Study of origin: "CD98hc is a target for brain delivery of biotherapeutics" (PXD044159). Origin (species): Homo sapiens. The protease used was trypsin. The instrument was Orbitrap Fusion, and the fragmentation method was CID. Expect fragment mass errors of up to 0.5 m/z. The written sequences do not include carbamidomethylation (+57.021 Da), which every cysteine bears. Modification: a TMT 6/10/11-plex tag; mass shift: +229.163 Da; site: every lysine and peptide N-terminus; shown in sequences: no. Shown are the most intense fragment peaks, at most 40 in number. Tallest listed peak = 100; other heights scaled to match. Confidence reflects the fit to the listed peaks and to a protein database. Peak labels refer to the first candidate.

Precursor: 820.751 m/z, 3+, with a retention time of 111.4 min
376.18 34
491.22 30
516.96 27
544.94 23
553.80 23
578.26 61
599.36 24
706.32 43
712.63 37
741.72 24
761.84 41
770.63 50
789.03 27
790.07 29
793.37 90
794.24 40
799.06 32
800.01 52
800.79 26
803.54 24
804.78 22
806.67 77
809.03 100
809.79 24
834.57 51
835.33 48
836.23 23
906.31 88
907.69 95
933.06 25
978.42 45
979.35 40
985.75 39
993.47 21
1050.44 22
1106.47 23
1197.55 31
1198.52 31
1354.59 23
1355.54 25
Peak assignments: 376.18 (y1), 491.22 (y2), 578.26 (y3), 706.32 (y4), 793.37 (y5), 978.42 (y8), 1106.47 (y9), 553.80 (y9++), 906.31 (b6), 993.47 (b7), 1050.44 (b8), 1197.55 (b9), 599.36 (b9++), 1354.59 (b10), 741.72 (b11++), 770.63 (b12++), 799.06 (b13++), 834.57 (b14++), 985.75 (b17++), 544.94 (y9-H2O++), 790.07 (b13-H2O++), 933.06 (b16-H2O++), 794.24 (y5 M+1)
Hits:
* TFDEIASGFR(cit)QGGASQSDK	high
PTMs: citrullination on R10 | Elemental formula: C100[13C]8H168N26[15N]2O37 | Backbone bonds with an ion: 13 of 18 | Species: Homo sapiens